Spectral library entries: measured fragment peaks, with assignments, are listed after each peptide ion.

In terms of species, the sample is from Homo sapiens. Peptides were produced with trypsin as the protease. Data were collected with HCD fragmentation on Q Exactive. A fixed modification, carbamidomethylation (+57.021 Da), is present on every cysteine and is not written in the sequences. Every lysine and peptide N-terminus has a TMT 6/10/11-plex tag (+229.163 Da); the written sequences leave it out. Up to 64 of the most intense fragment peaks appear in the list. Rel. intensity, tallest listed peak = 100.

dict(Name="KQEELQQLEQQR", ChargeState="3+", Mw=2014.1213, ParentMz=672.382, mz=np.array([944.534,487.289,930.005,607.861,845.466,175.119,653.345,473.291,230.170,909.465,543.831,441.265,732.380,929.495,455.234,666.708,327.176,1043.599,431.236,391.206,422.768,330.234,781.404,313.207,413.271,408.772,792.955,616.373,1042.565,636.321,593.863,560.280,618.340,921.494,382.692,657.893,728.433,240.098,399.720,1703.875,318.663,280.220,335.689,801.421,458.309,929.003,158.092,346.118,1086.660,715.356,1700.873,247.151,294.218,973.570,912.458,459.202,529.834,552.346,176.159,764.380,446.723,753.409,784.393,286.150]), ab=np.array([100,97,89,88,76,72,68,64,60,56,55,55,53,52,50,47,46,43,42,41,39,38,37,30,28,28,25,25,23,22,22,22,21,21,19,19,19,19,19,19,19,18,18,18,18,17,17,17,16,16,15,15,15,15,15,14,14,13,13,13,13,13,12,12]), ion=["","b4^2+","","b6^2+","","y1","","","whole tag","","b5^2+","","","","","parent-NH3^3+","","","y3","y9^3+","b3^2+","","","","","","b9^2+","","y8","","","y4","","","","","b8^2+","","","","","","","y6","","","y1-NH3","","b5","","","","b1^2+","b4","y7-NH3","","","","","","","","y6-NH3","y2-NH3"])
Assignment confidence: near certain

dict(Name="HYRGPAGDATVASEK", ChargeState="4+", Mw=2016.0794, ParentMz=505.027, mz=np.array([542.280,619.317,376.276,592.351,628.322,418.995,577.799,614.325,230.170,606.309,663.388,677.855,400.983,487.307,189.087,663.858,607.331,645.379,533.768,574.340,248.181,244.156,367.229,1083.554,167.055,669.357,605.819,602.333,605.319,217.082,437.238,726.387,456.257,1255.630,1227.640,655.844,1154.590,610.809,747.882,199.072,484.768,442.259,1080.494,564.302,361.854,563.801,343.700,592.811,287.673,1073.518,339.234,159.076,541.780,171.076,363.699,323.192,1237.630,493.280,591.347,668.850,188.160,928.430,359.248,713.373]), ab=np.array([100,60,58,45,42,35,34,30,27,25,24,9,8,7,7,7,7,6,6,6,6,6,5,5,5,5,4,4,4,4,4,3,3,3,3,3,3,3,3,2,2,2,2,2,2,2,2,2,2,2,2,2,1,1,1,1,1,1,1,1,1,1,1,1]), ion=["b8^2+","b10-H2O^2+","y1","y3","b10^2+","","b9^2+","","whole tag","","y4","b11^2+","","y2-H2O","int. SE-CO","","","y4-H2O","b8-NH3^2+","y3-H2O","","y2-H2O^2+","b1","b8","","","","","","int. SE","","b4-NH3","b6^2+","b10","a10","","b9","","b13-H2O^2+","int. SE-H2O","b7^2+","","","","b8^3+","","b3^2+","","y3-H2O^2+","","a1","int. AS","","","b4-NH3^2+","y4-H2O^2+","b10-H2O","","","b11-H2O^2+","","","y1-NH3","b12^2+"])
Assignment confidence: near certain

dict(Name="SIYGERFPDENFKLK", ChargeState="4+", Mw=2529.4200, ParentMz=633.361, mz=np.array([792.441,612.032,230.170,376.275,463.307,1110.594,618.889,647.834,656.417,724.928,399.749,543.333,918.485,120.081,489.360,248.181,468.260,430.287,701.439,798.492,1003.507,554.367,839.483,792.106,593.349,767.759,1081.655,562.376,779.406,676.401,1293.730,1139.550,317.202,475.344,351.222,155.118,761.445,464.741,650.372,173.150,186.153,1102.087,611.698,786.434,854.475,456.337,473.327,136.076,490.807,1073.575,345.197,731.397,588.671,175.119,838.981,504.817,1065.554,611.872,584.676,739.415,890.495,604.386,663.423,764.471]), ab=np.array([100,93,67,42,36,33,25,24,23,23,20,19,18,17,17,16,16,15,14,14,14,13,13,12,11,11,10,10,10,10,10,10,9,9,9,9,9,8,8,8,8,8,8,8,8,8,8,7,7,7,7,7,7,7,6,6,6,6,6,6,6,6,6,6]), ion=["","","whole tag","y1","","","y6^2+","b9^2+","","y8^2+","","","b6-NH3","imm. F","y2","","b6^2+","b2","","","","y5^2+","","","b3","","","","b5","y7^2+","","","b1","","","","","","b4","","","","","","","","","imm. Y","","","","","","","","","b7-NH3","","y10^3+","","","","",""])
Assignment confidence: near certain

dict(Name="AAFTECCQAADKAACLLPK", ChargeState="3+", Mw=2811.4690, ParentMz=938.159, mz=np.array([473.329,230.170,301.207,679.933,372.244,1329.184,1454.626,376.276,248.181,519.313,318.213,273.212,1057.494,1114.041,749.403,906.444,620.360,586.412,1170.587,941.961,1043.502,977.481,472.325,344.249,1268.559,1100.049,1001.612,173.150,930.563,1203.752,491.319,909.436,186.153,859.531,699.501,1069.467,387.134,2185.035,298.140,1197.527,1068.534,1011.993,897.552,892.452,927.971,138.055,156.123,120.081,679.432,1328.683,1026.513,773.459,2833.439,1256.646,886.540,1033.047,133.043,932.163,313.244,1147.594,473.297,2502.235,858.541,881.440]), ab=np.array([100,56,20,18,17,17,16,16,14,14,13,12,12,12,11,11,10,10,9,9,8,7,7,7,7,7,6,6,6,6,6,5,5,5,5,5,5,5,5,5,4,4,4,4,4,4,4,4,3,3,3,3,3,2,2,2,2,2,2,2,2,2,2,2]), ion=["y2","whole tag","b1","y8^2+","b2","","b11","y1","","b3","","a1","b15^2+","b16^2+","b5","b12^2+","b4","y3","b17^2+","b13^2+","","b14^2+","","a2","b9","","","","y6","","a3","b6","","y5","y4","b7","","","","b8","","","","","","","","imm. F","","","","","","y18^2+","","","imm. C(cam)","parent-H2O^3+","","y16^2+","","","","a6"])
Assignment confidence: near certain

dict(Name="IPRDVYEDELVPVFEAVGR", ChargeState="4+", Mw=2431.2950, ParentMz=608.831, mz=np.array([673.844,678.357,874.479,169.134,730.385,230.170,659.846,120.081,402.246,197.129,531.289,447.313,777.426,376.276,1346.680,343.255,356.221,716.388,175.119,1217.636,732.892,348.155,551.808,490.319,277.118,594.382,367.229,619.844,732.389,604.362,619.342,640.460,741.509,569.422,315.259,780.424,437.743,779.920,793.479,723.499,136.076,232.141,215.114,573.329,456.338,331.208,789.432,673.344,544.277,249.123,583.825,433.298,741.449,344.197,248.181,1318.686,1459.766,875.391,587.334,473.242,694.408,537.810,158.093,788.933]), ab=np.array([100,69,54,44,36,33,33,30,28,22,21,19,19,18,18,16,15,15,13,13,12,12,12,12,12,12,11,10,10,10,10,9,9,8,8,7,7,7,7,6,6,6,6,6,6,6,6,6,5,5,5,5,5,5,5,5,5,5,5,4,4,4,4,4]), ion=["b9^2+","y6","y8","int. VP-CO","b10^2+","whole tag","","imm. F","y4","int. VP","y5","","y7","","b9","b1","b4^2+","","y1","b8","","int. FEA","b7^2+","","int. FE","","","","","","","","","","a1","b11^2+ isotope","y8^2+","b11^2+","b5-NH3","","imm. Y","y2","y2-NH3","","","y3","","","int. PVFEA","int. FE-CO","","","","int. PVF","","a9","b10","","","int. PVFE","b4-NH3","","y1-NH3",""])
Assignment confidence: near certain

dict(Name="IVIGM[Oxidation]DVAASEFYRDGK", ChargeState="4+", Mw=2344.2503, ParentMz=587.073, mz=np.array([441.287,686.857,442.322,369.757,230.170,651.338,356.750,555.407,343.254,436.258,405.750,433.297,423.251,343.719,175.119,615.820,612.428,391.752,810.492,376.276,382.747,136.076,422.750,548.325,507.782,1215.581,248.181,872.467,723.460,432.280,560.397,489.360,256.093,400.721,1218.583,284.161,871.462,263.139,383.773,210.087,850.461,315.260,141.066,351.721,120.081,649.875,184.108,800.435,256.165,455.285,736.892,270.145,422.248,158.093,228.098,143.118,997.534,685.391,776.888,798.900,527.413,153.066,749.425,697.447]), ab=np.array([100,89,67,47,46,44,42,36,35,35,31,31,27,26,26,25,24,21,21,20,18,17,17,16,15,15,15,14,14,13,13,12,12,12,11,10,10,9,9,9,9,8,8,8,8,8,8,8,7,7,7,7,7,7,7,7,7,6,6,6,6,6,6,6]), ion=["","y10^2+","b2","","whole tag","y9^2+","","b3","b1","","","y2","","","","y8^2+","b4","","b6-CH4SO","y1","","imm. Y","","y3","y6^2+","","","","","","","","","","","","","","","","y5-NH3","a1","","","imm. F","","","","","","","","","","","","y6-NH3","","","","a3","","",""])
Assignment confidence: very likely